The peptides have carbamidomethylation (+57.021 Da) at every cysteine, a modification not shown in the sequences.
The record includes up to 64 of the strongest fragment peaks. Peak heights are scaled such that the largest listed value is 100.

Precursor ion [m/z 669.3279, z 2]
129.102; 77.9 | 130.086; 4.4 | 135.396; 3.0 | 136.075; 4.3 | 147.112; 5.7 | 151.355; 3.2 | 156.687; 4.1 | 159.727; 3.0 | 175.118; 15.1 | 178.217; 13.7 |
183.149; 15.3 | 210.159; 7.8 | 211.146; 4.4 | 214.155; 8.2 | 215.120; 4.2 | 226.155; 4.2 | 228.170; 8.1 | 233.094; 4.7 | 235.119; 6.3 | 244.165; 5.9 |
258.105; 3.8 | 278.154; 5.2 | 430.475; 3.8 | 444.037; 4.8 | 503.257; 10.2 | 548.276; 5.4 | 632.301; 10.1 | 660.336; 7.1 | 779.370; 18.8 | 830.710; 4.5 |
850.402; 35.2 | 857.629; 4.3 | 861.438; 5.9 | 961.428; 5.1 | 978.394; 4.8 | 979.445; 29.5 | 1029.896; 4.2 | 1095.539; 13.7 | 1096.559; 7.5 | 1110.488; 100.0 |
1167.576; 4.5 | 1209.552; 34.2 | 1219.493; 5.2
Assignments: [(175.118, "y1"), (210.159, "b2-H2O"), (211.146, "b2-NH3"), (228.170, "b2"), (258.105, "internal EQ"), (503.257, "y4"), (632.301, "y5"), (779.370, "y6"), (850.402, "y7"), (961.428, "y8-H2O"), (979.445, "y8"), (1110.488, "y9"), (1209.552, "y10")]
Candidate peptides:
1. KVMEAFEQAER - 99%
Mods: none; Calculated monoisotopic mass: 1336.6445 Da; Backbone bonds with an ion: 8 of 10; Taxon: Homo sapiens; Order taken from the database: Q8-E10

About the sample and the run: Sample origin: Homo sapiens. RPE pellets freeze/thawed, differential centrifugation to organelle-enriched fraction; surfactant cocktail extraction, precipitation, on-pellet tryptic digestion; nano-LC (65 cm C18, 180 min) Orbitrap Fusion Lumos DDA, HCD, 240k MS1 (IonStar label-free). Experimental condition: material: retinal pigment epithelium, organelle-enriched fraction; clinical group: early AMD (Minnesota Grading System stage 2). The proteins underwent trypsin digestion. The data come from Orbitrap Fusion Lumos.